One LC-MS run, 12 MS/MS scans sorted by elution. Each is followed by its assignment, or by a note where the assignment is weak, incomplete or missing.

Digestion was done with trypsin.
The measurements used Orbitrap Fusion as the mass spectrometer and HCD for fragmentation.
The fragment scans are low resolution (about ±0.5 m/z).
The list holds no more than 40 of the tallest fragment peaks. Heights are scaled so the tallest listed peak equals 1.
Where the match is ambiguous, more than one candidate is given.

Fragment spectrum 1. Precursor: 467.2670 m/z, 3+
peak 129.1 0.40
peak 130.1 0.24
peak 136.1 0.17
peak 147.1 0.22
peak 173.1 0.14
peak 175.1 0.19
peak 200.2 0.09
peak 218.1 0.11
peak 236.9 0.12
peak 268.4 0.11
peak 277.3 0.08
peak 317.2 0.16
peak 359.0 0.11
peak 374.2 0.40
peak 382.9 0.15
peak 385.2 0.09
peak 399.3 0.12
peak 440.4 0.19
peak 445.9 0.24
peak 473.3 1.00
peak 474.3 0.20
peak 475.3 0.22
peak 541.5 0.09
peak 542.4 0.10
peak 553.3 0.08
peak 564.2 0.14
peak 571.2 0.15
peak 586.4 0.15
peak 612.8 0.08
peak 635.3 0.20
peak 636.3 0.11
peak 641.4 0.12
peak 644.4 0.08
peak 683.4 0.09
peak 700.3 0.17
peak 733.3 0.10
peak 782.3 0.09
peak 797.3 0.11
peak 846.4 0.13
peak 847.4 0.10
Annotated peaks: 175.1 y1 | 374.2 y3 | 473.3 y4 | 586.4 y5 | 553.3 b5 | 277.3 b5^2 | 683.4 y6-NH3 or b6-NH3 | 700.3 y6 or b6 | 474.3 y4 isotope
Peptide call: KGK(carb)VPM(ox)NIVAQR - more likely than not, 65% or K(carb)GKVPM(ox)NIVAQR - less likely, 10% or anything else - less likely, 25%
The fragments leave the site open.

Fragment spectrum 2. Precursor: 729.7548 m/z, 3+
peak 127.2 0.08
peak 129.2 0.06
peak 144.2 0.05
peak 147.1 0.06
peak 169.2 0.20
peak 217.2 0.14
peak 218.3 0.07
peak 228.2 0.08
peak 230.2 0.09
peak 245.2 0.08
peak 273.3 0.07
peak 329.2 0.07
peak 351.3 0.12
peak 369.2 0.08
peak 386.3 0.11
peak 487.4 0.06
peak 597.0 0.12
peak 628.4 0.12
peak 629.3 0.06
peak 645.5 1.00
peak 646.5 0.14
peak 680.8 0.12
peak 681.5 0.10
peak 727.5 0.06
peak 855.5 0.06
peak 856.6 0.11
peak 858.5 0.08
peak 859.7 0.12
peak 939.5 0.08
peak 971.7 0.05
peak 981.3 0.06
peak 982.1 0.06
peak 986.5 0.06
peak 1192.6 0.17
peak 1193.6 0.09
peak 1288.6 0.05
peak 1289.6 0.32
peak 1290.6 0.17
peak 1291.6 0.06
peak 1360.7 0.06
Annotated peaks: 147.1 y1 | 939.5 y9 | 1192.6 y12 | 597.0 y12^2 | 1289.6 y13 | 645.5 y13^2 | 1360.7 y14 | 680.8 y14^2 | 487.4 y15^3 | 273.3 b2 | 386.3 b3 | 129.2 y1-H2O | 369.2 b3-NH3 | 144.2 a1 | 245.2 a2 | 1193.6 y12 isotope | 1290.6 y13 isotope
Peptide call: K(carb)TLLTQVAPPGVTAHVVDVAK - about even, 40% or anything else - about even, 60%

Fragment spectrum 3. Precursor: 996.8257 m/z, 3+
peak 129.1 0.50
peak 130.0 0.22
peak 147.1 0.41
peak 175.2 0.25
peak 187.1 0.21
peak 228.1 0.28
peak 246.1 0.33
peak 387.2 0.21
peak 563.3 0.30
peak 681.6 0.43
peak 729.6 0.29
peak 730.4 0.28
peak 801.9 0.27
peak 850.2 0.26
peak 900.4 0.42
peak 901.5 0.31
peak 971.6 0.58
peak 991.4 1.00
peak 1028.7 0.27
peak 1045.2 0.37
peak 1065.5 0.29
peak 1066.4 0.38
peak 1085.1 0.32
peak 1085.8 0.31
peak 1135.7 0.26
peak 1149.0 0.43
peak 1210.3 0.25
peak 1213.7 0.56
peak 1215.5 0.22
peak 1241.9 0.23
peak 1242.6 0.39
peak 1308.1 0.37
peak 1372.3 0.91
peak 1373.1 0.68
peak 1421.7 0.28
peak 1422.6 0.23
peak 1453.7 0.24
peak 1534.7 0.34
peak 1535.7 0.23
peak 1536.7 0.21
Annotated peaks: 147.1 y1 | 246.1 y2 | 563.3 y5 | 1045.2 y18^2 | 1210.3 y21^2 | 228.1 b2 | 900.4 b8 | 850.2 b15^2 | 971.6 b17^2 | 1028.7 b18^2 | 1085.1 b19^2 | 1149.0 b20^2 | 1213.7 b21^2 | 1242.6 b22^2 | 1308.1 b23^2 | 1372.3 b24^2 | 1421.7 b25^2 | 129.1 a1 or y1-H2O | 729.6 b13^2 or y19-H2O^3
Peptide call: RAVIESEN(deam)SAERDQLLENLQEGMEVK - highly likely, 90%
Modifications: deamidation on N8
Mass error: +1.6 ppm

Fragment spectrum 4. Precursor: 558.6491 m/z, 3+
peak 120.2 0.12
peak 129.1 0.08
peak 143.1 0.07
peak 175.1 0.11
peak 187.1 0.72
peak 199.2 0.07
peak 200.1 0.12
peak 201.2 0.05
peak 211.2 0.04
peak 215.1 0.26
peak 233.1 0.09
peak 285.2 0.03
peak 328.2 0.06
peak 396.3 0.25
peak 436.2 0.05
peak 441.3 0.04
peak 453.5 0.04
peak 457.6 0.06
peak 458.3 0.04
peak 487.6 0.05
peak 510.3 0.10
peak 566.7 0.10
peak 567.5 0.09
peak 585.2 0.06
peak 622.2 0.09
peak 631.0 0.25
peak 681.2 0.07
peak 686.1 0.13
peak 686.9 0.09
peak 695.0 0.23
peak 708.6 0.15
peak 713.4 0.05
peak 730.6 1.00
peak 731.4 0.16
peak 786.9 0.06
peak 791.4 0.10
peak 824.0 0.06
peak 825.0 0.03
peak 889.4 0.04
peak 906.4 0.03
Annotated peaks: none made
Peptide call: unknown

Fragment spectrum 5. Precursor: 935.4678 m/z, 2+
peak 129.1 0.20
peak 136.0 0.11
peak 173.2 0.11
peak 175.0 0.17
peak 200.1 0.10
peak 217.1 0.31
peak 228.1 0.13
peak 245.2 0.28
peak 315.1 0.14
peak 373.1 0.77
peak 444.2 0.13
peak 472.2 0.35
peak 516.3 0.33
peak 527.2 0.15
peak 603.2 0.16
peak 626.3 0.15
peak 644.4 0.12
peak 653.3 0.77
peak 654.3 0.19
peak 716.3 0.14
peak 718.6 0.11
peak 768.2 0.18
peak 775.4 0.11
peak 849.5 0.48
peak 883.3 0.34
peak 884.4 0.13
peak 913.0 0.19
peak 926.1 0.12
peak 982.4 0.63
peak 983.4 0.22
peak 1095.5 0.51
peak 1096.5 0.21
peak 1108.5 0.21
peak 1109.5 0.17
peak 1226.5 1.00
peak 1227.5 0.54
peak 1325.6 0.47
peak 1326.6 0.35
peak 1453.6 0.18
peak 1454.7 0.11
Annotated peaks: 175.0 y1 | 516.3 y4 | 653.3 y5 | 768.2 y6 | 883.3 y7 | 982.4 y8 | 1095.5 y9 | 1226.5 y10 | 1325.6 y11 | 1453.6 y12 | 849.5 y14^2 | 173.2 b2 | 644.4 b6 | 775.4 b7 | 527.2 b5-H2O | 626.3 b6-H2O | 654.3 y5 isotope | 884.4 y7 isotope | 983.4 y8 isotope | 1096.5 y9 isotope | 1227.5 y10 isotope | 1326.6 y11 isotope | 1454.7 y12 isotope
Peptide call: ATPFQVMIVDDHPLMR - almost certain, 99%
Modifications: none
Mass error: -3.6 ppm
Specificity: one end was not made by the enzyme

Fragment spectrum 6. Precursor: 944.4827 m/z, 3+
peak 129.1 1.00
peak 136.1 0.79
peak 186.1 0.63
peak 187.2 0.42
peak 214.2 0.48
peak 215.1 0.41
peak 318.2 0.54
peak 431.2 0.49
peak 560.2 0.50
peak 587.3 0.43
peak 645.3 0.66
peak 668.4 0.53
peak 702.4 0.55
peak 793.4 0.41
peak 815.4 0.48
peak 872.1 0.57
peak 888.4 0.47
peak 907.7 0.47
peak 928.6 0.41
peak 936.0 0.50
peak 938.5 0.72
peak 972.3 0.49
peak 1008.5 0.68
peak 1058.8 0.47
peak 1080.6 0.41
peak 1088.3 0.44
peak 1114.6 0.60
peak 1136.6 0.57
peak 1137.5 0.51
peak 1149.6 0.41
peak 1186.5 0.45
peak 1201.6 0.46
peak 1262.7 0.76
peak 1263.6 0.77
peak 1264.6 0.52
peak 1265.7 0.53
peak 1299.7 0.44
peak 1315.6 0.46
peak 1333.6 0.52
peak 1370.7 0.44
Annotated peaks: 318.2 y3 | 431.2 y4 | 587.3 y6 | 888.4 y9 | 793.4 b6 | 1136.6 b9 | 668.4 b11^2 | 872.1 b14^2 | 907.7 b15^2 | 972.3 b16^2 | 186.1 y2-H2O | 129.1 a1 or y1-H2O | 136.1 imm. Y | 1137.5 b9 isotope
Peptide call: RHEAWITLEKAYEDAETVTGVINGK as its M+1 isotope - about even, 40% or anything else - about even, 60%

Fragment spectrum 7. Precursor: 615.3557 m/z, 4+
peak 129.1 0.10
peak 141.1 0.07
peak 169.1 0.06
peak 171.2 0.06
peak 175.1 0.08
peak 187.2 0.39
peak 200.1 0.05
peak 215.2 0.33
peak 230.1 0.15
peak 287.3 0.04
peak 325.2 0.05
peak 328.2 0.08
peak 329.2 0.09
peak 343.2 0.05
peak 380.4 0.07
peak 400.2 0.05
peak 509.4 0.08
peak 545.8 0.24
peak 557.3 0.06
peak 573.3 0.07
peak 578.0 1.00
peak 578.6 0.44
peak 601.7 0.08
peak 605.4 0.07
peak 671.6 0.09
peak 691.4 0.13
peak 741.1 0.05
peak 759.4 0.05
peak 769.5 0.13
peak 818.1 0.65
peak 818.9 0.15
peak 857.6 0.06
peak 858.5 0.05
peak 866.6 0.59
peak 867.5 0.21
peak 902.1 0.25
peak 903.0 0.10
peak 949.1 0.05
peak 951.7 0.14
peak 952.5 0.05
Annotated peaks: 175.1 y1 | 759.4 y6 | 380.4 y6^2 | 605.4 y10^2 | 691.4 y12^2 | 741.1 y13^2 | 769.5 y14^2 | 818.1 y15^2 | 545.8 y15^3 | 866.6 y16^2 | 578.0 y16^3 | 902.1 y17^2 | 601.7 y17^3 | 951.7 y18^2 | 215.2 b2 | 328.2 b3 | 557.3 b5 | 671.6 y19-H2O^3 | 187.2 a2
Peptide call: TLLTQVAPPGVTAHVVDVAK(ac)MIR - more likely than not, 70% or anything else - less likely, 30%

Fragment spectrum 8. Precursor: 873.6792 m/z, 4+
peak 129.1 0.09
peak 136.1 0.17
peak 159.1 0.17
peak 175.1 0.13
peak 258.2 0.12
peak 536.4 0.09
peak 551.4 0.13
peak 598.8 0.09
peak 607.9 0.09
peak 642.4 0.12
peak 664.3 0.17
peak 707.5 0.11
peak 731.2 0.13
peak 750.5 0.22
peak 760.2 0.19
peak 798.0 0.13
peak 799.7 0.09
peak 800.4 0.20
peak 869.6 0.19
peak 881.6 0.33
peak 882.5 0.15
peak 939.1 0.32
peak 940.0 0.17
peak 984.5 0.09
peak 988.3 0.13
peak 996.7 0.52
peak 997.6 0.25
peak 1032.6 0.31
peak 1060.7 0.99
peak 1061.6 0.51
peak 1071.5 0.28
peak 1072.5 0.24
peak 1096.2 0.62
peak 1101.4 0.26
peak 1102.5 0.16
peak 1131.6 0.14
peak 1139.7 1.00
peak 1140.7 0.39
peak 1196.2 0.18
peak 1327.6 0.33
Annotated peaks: 175.1 y1 | 984.5 y8 | 1131.6 y9 | 750.5 y12^2 | 881.6 y14^2 | 939.1 y15^2 | 996.7 y16^2 | 1060.7 y18^2 | 707.5 y18^3 | 1096.2 y19^2 | 731.2 y19^3 | 1139.7 y20^2 | 760.2 y20^3 | 1196.2 y21^2 | 798.0 y21^3 | 1101.4 b9 | 551.4 b9^2 | 607.9 b10^2 | 869.6 p-H2O^4 | 136.1 imm. Y | 159.1 imm. W | 1102.5 b9 isotope
Peptide call: ESWQDKVEVLSAGADDYVTK(ac)PFHIEEVMAR - about even, 40% or anything else - about even, 60%

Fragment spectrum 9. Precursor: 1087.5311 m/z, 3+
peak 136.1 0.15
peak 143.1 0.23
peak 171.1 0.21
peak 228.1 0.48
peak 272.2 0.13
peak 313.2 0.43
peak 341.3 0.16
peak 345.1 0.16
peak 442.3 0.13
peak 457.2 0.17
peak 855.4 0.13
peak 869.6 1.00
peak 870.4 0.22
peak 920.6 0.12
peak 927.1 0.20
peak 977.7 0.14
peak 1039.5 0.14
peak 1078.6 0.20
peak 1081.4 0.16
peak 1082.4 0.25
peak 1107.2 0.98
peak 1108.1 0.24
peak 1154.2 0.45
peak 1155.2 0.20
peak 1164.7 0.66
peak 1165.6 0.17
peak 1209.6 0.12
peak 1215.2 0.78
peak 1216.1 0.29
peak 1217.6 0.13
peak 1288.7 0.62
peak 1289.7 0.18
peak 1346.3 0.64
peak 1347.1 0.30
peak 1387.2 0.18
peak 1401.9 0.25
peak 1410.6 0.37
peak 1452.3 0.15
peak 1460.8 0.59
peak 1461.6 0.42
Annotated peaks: 855.4 y7 | 1039.5 y9 | 869.6 y16^2 | 927.1 y17^2 | 977.7 y18^2 | 1078.6 y20^2 | 1107.2 y21^2 | 1164.7 y22^2 | 1215.2 y23^2 | 1288.7 y24^2 | 1346.3 y25^2 | 1410.6 y26^2 | 1460.8 y27^2 | 171.1 b2 | 228.1 b3 | 341.3 b4 | 442.3 b5 | 143.1 a2
Peptide call: VAGITQDFTDGTTTN(deam)TGRGLDVAISQNGFFR - highly likely, 90%
Modifications: deamidation on N15
Mass error: -0.9 ppm

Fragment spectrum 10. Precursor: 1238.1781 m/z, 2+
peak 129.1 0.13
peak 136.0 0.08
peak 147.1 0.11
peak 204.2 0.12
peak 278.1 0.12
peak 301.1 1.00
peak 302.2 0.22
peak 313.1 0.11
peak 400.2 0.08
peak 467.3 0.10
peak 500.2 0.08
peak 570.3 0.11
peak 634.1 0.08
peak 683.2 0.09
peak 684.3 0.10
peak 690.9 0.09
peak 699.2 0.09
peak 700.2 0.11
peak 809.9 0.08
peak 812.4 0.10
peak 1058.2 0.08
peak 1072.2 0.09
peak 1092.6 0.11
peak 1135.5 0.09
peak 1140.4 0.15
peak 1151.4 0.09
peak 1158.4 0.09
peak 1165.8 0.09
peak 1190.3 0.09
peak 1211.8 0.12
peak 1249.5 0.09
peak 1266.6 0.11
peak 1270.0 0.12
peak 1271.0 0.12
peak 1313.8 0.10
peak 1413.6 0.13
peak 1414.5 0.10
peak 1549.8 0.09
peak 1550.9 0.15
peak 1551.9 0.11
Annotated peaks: 147.1 y1 | 204.2 y2 | 301.1 y3 | 400.2 y4 | 1549.8 y15 | 313.1 b3 | 570.3 b5 | 683.2 b6 | 812.4 b7 | 129.1 y1-H2O
Peptide call: AIQQQ(deam)IENPLAQQILSGELVPGK - about even, 45% or AIQQ(deam)QIENPLAQQILSGELVPGK - about even, 40%
The fragments leave the site open.

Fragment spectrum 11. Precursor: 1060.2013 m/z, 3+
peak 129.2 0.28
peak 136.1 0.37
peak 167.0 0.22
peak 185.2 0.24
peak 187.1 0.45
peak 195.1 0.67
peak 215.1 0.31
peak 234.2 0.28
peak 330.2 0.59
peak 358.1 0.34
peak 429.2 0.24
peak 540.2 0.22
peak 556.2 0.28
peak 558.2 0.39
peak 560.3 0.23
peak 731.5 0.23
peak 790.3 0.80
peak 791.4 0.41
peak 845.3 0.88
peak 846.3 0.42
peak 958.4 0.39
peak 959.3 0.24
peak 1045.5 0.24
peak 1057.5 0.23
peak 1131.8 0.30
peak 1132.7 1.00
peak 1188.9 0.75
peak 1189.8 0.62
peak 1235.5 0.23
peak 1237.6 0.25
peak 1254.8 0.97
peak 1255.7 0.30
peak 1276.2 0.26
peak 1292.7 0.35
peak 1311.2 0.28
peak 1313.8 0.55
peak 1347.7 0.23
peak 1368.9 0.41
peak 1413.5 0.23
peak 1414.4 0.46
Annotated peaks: 556.2 y4 | 790.3 y6 | 1132.7 y19^2 | 1188.9 y20^2 | 1254.8 y21^2 | 1311.2 y22^2 | 1368.9 y23^2 | 215.1 b2 | 330.2 b3 | 558.2 b5 | 560.3 b10^2 | 731.5 b13^2 | 845.3 b15^2 | 129.2 y1-H2O | 540.2 b5-H2O | 1045.5 b9-NH3 | 187.1 a2 | 136.1 imm. Y | 791.4 y6 isotope
Peptide call: TLDLDIMLFGNEVIN(deam)TERLTVPHYDMK - about even, 40% or TLDLDIMLFGN(deam)EVINTERLTVPHYDMK - less likely, 30% or TLDLDIMLFGNEVINTER(cit)LTVPHYDMK - less likely, 5% or anything else - less likely, 25%
The fragments leave the site open.

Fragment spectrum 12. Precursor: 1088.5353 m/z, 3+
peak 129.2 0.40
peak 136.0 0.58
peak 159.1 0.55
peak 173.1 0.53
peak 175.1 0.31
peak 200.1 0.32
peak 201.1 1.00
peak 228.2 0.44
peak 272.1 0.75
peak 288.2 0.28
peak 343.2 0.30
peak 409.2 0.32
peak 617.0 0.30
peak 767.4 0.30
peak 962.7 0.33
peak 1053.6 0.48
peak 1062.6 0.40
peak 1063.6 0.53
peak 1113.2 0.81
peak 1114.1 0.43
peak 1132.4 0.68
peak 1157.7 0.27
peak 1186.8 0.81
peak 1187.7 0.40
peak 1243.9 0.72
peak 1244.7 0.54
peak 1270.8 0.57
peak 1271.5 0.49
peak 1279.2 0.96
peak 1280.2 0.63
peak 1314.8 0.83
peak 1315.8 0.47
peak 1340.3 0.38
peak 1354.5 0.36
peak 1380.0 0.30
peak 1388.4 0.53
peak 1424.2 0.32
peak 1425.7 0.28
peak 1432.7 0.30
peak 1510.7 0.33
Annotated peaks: 175.1 y1 | 343.2 y3 | 1132.4 y10 | 1510.7 y14 | 962.7 y18^2 | 1062.6 y20^2 | 1113.2 y21^2 | 1186.8 y22^2 | 1243.9 y23^2 | 1279.2 y24^2 | 1314.8 y25^2 | 1388.4 y26^2 | 201.1 b2 | 173.1 a2 | 272.1 y2 or b3 | 159.1 imm. W
Peptide call: SLAESFAANFTAELDNAGLAHGTVQWFAAPR as its M+1 isotope - highly likely, 85% or anything else - less likely, 15%
Modifications: none